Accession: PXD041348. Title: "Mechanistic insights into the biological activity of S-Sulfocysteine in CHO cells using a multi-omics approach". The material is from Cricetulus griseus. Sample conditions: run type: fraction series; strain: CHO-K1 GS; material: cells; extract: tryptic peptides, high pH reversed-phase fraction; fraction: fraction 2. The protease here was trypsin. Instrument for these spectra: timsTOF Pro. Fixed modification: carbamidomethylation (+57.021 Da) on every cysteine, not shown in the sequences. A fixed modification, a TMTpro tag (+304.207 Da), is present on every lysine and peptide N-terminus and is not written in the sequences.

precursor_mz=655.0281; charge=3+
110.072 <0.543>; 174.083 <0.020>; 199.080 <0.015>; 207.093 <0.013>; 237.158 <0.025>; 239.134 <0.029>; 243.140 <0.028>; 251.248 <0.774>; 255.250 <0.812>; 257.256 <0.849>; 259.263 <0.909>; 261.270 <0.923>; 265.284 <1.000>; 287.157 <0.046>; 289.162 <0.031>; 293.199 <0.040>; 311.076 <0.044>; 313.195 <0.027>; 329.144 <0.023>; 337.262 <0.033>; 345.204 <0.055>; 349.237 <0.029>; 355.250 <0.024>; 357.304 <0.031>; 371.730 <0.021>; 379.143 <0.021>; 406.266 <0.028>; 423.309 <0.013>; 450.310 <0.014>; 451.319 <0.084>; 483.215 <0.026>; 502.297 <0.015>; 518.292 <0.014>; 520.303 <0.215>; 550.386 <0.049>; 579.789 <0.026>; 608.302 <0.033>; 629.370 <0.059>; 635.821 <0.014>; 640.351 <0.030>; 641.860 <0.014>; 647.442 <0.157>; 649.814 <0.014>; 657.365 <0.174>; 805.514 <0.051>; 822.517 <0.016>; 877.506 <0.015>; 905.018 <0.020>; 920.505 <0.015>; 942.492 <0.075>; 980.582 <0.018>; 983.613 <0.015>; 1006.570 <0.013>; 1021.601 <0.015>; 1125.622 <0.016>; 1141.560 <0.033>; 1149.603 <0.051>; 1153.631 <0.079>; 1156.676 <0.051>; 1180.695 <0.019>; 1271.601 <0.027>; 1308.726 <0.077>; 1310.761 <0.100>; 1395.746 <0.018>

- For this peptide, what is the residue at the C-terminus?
  Lysine, K.

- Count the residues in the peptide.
  Peptide length = 13 residues.

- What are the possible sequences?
  TNHLGDTDGTPVK
Estimated confidence: 0.99

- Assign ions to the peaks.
  110.072 imm(H); 406.266 b1; 451.319 y1; 502.297 b2-H2O; 520.303 b2; 550.386 y2; 579.789 b8(2+); 608.302 b9(2+); 629.370 a3; 647.442 y3; 649.814 b10-H2O(2+); 657.365 b3; 805.514 y5; 942.492 b6; 1021.601 y7; 1141.560 b8-NH3

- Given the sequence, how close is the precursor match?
  -2.2 ppm, based on a calculated m/z of 655.0295.